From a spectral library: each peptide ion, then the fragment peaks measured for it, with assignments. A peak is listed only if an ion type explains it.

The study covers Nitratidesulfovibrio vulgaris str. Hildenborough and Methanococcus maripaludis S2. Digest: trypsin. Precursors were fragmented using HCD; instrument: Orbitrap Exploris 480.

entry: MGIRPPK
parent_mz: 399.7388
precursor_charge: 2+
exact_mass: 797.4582
mass_to_charge: [104.0533,112.0872,129.1026,147.1134,161.0746,189.0700,229.6292,244.1668,270.1936,278.1585,305.7073,323.2098,327.2150,334.2174,341.2203,391.2240,458.2544,479.3115,480.2961,497.3215,555.3138,593.3852,610.4062,650.4028,667.4279]
relInt: [49,1,3,2,3,6,1,3,1,10,1,1,9,4,9,4,7,2,1,12,3,1,16,7,100]
annotation: ["imm. M","imm. R-NH3","y1-H2O","y1","a2","b2","b4²⁺","y2","internal IR","b5²⁺","y5²⁺","y3-H2O","internal GIR","y6²⁺","y3","precursor-NH3²⁺","b4","y4-H2O","y4-NH3","y4","b5","y5-NH3","y5","y6-NH3","y6"]
Confidence: 0.99

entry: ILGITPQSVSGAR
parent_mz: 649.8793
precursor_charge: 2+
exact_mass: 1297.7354
mass_to_charge: [101.0713,143.1186,171.1137,175.1197,187.1448,197.1292,199.1814,215.1399,227.1765,254.1516,272.1615,284.1981,369.2880,390.2094,397.2841,401.2165,451.7405,480.3216,498.3332,527.7922,576.3124,704.3749,801.4252,902.4745,1015.5581,1072.5800]
relInt: [4,7,5,12,5,3,33,9,21,3,9,35,12,4,3,21,10,3,4,3,7,5,100,64,7,62]
annotation: ["imm. Q","internal LG-CO","internal LG","y1","internal IT-CO","internal IT-H2O","a2","internal IT","b2","internal GIT-H2O","internal GIT","b3","a4","y4","b4","y8²⁺","y9²⁺","b5-H2O","b5","y11-H2O²⁺","y6","y7","y8","y9","y10","y11"]
Confidence: 0.99

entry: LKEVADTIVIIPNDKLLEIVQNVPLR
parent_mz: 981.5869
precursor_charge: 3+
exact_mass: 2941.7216
mass_to_charge: [101.0714,213.1596,242.1875,371.2311,385.2585,455.2253,541.3397,568.3134,598.3655,656.3653,681.4011,726.4293,757.4056,825.4983,870.4942,874.5115,931.0417,938.5838,969.5628,987.5920,1037.1302,1067.6287,1082.6533,1093.6833,1144.1997,1180.7157,1195.7286,1201.7001,1237.2400,1286.7760,1293.7954,1351.2892,1748.0266]
relInt: [30,18,41,41,40,27,19,24,22,21,20,34,18,55,36,100,33,40,42,20,45,53,41,20,20,55,42,36,44,32,32,51,48]
annotation: ["imm. Q","internal IV","b2","b3","y3","internal PNDK","b5","internal PNDKL","y5","b6","internal PNDKLL","y6","b7","y7","b8","y15²⁺","y16²⁺","y8","b9","y17²⁺","y18²⁺","y9","b10","y19²⁺","y20²⁺","y10","b11","y21²⁺","y22²⁺","y23²⁺","y11","y24²⁺","y15"]
Confidence: 0.99

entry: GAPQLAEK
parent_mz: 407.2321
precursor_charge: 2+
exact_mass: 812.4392
mass_to_charge: [101.0714,102.0554,129.0665,129.1027,130.0867,147.1134,198.1243,226.1195,258.1462,334.6864,339.2044,343.1979,347.1949,410.2416,460.2799,539.2823,570.3259,571.3157,588.3370,685.3918]
relInt: [22,10,13,100,18,72,3,14,2,11,6,89,4,5,19,8,3,6,13,39]
annotation: ["a2","imm. E","b2","y1-H2O","y1-NH3","y1","a3","b3","y2-H2O","y6-NH3²⁺","internal PQL","y6²⁺","y3","internal APQL","y4","internal PQLAE","y5-H2O","y5-NH3","y5","y6"]
Confidence: 0.90